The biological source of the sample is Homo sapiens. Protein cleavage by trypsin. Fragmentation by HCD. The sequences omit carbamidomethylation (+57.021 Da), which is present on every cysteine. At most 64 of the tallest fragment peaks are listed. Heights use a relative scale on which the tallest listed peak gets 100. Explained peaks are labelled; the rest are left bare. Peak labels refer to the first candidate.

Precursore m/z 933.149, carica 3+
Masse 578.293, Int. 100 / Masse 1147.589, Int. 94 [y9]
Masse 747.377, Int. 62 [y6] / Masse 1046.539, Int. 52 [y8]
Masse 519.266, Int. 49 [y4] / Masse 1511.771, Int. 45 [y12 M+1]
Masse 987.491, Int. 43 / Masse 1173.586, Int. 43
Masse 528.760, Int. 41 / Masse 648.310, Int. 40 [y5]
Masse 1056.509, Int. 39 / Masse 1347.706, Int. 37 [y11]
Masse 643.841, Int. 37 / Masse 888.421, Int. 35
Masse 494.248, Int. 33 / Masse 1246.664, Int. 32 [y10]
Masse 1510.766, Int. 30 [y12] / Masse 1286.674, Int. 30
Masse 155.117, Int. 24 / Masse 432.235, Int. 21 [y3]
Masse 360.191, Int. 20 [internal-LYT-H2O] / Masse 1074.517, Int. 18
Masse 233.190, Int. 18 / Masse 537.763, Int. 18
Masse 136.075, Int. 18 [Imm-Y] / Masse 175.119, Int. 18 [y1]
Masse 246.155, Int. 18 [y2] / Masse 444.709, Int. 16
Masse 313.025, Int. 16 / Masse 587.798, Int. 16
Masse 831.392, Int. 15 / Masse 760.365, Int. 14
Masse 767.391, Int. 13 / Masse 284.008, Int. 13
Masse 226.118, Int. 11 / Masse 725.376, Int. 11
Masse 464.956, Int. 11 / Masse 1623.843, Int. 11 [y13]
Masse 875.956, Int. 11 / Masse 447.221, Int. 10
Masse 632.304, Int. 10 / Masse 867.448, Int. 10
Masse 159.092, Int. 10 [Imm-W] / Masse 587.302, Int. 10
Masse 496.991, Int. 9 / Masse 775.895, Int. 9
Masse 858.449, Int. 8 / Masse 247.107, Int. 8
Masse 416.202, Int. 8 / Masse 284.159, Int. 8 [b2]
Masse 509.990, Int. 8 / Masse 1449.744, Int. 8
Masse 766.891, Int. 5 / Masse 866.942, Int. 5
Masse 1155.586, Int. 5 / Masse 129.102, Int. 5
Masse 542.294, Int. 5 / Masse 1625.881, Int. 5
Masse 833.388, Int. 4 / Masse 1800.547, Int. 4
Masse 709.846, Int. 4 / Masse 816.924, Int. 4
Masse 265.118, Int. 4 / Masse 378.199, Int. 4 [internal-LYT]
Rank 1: [+42.0106]-LQFSDQAGVSVLYTVTLWVESWAR (highly likely)
Calculated mass: 2796.4123 Da
Explained intensity: 42%
Backbone bonds with an ion: 13 of 23
Protein: Interleukin-12 receptor subunit beta-1 (IL12RB1, P42701)
Observed mass: 2796.425 Da
Residues the ladder does not order: L1-Q2, F3-V11, L17-W18